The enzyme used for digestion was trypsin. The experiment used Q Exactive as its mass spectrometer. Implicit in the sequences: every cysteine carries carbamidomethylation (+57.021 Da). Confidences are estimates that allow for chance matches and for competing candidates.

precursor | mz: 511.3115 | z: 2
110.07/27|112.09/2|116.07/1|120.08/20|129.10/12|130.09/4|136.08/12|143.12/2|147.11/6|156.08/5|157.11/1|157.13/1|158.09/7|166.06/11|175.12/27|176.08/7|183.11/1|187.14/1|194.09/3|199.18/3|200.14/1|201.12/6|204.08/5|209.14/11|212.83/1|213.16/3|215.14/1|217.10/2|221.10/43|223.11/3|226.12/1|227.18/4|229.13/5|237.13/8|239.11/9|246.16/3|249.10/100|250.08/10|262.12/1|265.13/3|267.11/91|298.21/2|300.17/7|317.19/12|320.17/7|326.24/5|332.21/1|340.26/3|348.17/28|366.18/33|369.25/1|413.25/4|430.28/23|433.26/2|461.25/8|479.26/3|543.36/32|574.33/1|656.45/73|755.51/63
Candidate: EHVLLLAAR
ID confidence: 0.99
Calculated monoisotopic mass: 1020.6080 Da; Share of listed intensity explained: 78%; Backbone bonds with an ion: 7 of 8; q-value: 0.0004
Peaks accounted for: 110.07 imm. H; 112.09 imm. R-NH3; 157.11 y1-H2O; 158.09 y1-NH3; 175.12 y1; 199.18 internal-LL-CO; 209.14 internal-HV-CO; 213.16 internal-VL; 227.18 internal-LL; 229.13 y2-NH3; 237.13 internal-HV; 239.11 a2; 246.16 y2; 249.10 b2-H2O; 267.11 b2; 298.21 internal-LLA; 300.17 y3-NH3; 317.19 y3; 326.24 internal-VLL; 340.26 internal-LLL; 348.17 b3-H2O; 366.18 b3; 369.25 internal-LLAA; 413.25 y4-NH3; 430.28 y4; 461.25 b4-H2O; 479.26 b4; 543.36 y5; 574.33 b5-H2O; 656.45 y6; 755.51 y7